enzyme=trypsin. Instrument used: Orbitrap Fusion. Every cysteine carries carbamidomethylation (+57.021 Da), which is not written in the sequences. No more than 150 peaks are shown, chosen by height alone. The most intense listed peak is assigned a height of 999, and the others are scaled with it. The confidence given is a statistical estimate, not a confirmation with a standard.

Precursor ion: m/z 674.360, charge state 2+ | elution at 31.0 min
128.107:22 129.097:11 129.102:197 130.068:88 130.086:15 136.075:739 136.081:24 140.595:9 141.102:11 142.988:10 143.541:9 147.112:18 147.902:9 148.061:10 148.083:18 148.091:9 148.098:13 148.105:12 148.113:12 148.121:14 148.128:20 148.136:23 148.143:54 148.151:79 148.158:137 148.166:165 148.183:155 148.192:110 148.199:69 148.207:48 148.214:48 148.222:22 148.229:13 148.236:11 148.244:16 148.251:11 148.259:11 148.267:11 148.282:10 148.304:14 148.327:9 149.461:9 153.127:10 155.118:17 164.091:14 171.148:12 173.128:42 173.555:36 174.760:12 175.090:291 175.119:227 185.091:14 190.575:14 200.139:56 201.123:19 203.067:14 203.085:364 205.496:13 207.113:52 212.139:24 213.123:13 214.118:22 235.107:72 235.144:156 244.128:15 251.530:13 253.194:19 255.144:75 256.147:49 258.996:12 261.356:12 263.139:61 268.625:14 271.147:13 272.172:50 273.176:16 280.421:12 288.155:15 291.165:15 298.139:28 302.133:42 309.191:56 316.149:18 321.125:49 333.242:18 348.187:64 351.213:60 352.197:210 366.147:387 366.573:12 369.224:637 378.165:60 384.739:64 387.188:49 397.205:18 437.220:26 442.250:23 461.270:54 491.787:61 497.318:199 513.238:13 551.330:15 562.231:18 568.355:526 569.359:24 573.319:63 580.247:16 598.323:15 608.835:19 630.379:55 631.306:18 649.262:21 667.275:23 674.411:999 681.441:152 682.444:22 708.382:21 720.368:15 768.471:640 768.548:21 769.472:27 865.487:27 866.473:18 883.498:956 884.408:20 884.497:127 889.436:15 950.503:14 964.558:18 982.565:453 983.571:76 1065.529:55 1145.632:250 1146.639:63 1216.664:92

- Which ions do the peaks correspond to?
  175.12 is y1 +R | 272.17 is y2 +P | 369.22 is y3 +P | 497.32 is y4 +K | 568.36 is y5 +A | 681.44 is y6 +I | 768.47 is y7 +S | 384.74 is y7(2+) | 883.50 is y8 +D | 442.25 is y8(2+) | 982.57 is y9 +V | 491.79 is y9(2+) | 1145.63 is y10 +Y | 573.32 is y10(2+) | 1216.66 is y11 +A | 608.84 is y11(2+) | 203.09 is b2 +MA | 366.15 is b3 +Y | 580.25 is b5 +VD | 667.28 is b6 +S | 255.14 is y2-NH3 | 351.21 is y3-H2O | 352.20 is y3-NH3 | 551.33 is y5-NH3 | 865.49 is y8-H2O | 866.47 is y8-NH3 | 964.56 is y9-H2O | 562.23 is b5-H2O | 649.26 is b6-H2O | 175.09 is a2 | 173.13 is int(SI-CO) | 200.14 is int(AK) | 201.12 is int(SI) | 203.07 is int(DS) | 207.11 is int(AY-CO) | 235.11 is int(AY) | 235.14 is int(YV-CO) | 263.14 is int(YV) | 298.14 is int(DSI-H2O) | 302.13 is int(VDS) | 316.15 is int(DSI) | 378.17 is int(YVD) | 387.19 is int(DSIA) | 136.08 is imm Y | 273.18 is y2 isotope | 569.36 is y5 isotope | 682.44 is y6 isotope | 769.47 is y7 isotope | 884.50 is y8 isotope | 983.57 is y9 isotope | 1146.64 is y10 isotope

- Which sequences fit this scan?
  MAYVDSIAKPPR - confident

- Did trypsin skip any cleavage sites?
  Zero missed sites.

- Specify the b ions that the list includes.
  b2, b3, b5 and b6.